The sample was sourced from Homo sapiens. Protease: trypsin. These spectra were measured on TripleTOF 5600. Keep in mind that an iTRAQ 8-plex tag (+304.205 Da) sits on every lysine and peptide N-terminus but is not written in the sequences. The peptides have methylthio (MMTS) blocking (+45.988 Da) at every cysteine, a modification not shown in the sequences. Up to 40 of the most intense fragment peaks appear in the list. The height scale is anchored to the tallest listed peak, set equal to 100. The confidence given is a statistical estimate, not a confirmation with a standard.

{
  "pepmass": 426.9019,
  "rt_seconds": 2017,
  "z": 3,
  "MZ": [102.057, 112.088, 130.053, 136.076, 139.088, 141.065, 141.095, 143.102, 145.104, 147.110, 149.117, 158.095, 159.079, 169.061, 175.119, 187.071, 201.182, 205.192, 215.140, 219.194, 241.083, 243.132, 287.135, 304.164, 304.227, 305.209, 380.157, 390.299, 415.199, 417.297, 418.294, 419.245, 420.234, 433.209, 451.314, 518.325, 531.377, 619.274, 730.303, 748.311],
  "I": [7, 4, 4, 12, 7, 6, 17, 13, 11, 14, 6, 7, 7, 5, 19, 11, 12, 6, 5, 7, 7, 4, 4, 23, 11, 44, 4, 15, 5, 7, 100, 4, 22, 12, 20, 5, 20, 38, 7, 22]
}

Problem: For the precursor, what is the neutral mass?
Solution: The value is 1277.684 Da, the product of (m/z − 1.00728) and 3.

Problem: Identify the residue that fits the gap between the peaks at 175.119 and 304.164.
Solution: The step is 129.045; glutamate (E) has residue mass 129.043 and matches it.

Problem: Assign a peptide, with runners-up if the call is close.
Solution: LLEGEEER - 0.99

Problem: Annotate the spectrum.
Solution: 102.057: immonium E, 112.088: immonium R-NH3, 158.095: y1-NH3, 169.061: int. EG-H2O, 175.119: y1, 187.071: int. EG, 215.140: int. LE-CO, 243.132: int. LE, 287.135: y2-NH3, 304.164: y2, 390.299: a1, 415.199: y3-H2O, 418.294: b1, 433.209: y3, 531.377: b2, 619.274: y5, 730.303: y6-H2O, 748.311: y6

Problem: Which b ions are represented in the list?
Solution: b1 and b2.

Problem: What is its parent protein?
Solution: Lamin-B1 (LMNB1, P20700), residues 380 to 387; number of other genes with the same peptide: 2.

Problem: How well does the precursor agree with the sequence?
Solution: Theory gives m/z 426.8996; the error is then +5.4 ppm.

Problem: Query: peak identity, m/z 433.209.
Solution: The ion observed at m/z 433.209 is y3. It represents the last 3 residues (EER), charge 1+.